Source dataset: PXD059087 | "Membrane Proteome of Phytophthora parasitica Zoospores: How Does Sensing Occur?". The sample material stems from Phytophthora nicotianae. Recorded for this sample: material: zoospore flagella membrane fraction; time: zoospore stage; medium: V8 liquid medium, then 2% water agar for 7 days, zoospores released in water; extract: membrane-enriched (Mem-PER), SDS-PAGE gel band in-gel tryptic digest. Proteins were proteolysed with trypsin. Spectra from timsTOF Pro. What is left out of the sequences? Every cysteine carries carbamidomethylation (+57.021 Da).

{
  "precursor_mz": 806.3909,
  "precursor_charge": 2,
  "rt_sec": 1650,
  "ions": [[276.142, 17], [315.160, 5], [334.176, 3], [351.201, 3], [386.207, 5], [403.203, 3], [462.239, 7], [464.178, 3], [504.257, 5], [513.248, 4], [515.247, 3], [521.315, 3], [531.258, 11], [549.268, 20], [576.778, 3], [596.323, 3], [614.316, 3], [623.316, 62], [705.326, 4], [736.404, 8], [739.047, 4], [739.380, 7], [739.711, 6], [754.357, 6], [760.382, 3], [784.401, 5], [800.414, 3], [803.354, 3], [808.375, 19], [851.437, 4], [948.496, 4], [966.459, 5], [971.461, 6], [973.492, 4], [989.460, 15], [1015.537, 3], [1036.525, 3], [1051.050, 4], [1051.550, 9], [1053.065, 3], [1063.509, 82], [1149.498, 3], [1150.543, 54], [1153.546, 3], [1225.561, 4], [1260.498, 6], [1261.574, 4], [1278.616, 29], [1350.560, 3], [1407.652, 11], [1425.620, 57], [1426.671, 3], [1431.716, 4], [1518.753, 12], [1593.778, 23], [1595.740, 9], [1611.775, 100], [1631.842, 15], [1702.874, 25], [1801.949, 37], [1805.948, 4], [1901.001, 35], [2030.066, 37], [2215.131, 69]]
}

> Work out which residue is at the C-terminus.
That is arginine (R).

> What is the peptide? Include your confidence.
SVFQSPDDIPSYTR (prob. 99%)

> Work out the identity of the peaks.
623.316 y5, 736.404 y6, 851.437 y7, 966.459 y8, 1063.509 y9, 1150.543 y10, 1278.616 y11, 334.176 b3, 462.239 b4, 549.268 b5, 989.460 b9, 1261.574 y11-NH3, 1407.652 y12-H2O, 754.357 y13-NH3^2, 531.258 b5-H2O, 971.461 b9-H2O, 1611.775 prec
Probably co-isolated: SINAEVVAISTDSHHTHLAWVK (3+, m/z 805.76): 386.207 b4, 515.247 b5, 614.316 b6, 1431.716 y12, 1518.753 y13, 1631.842 y14, 1702.874 y15, 1801.949 y16, 1901.001 y17, 2030.066 y18, 2215.131 y20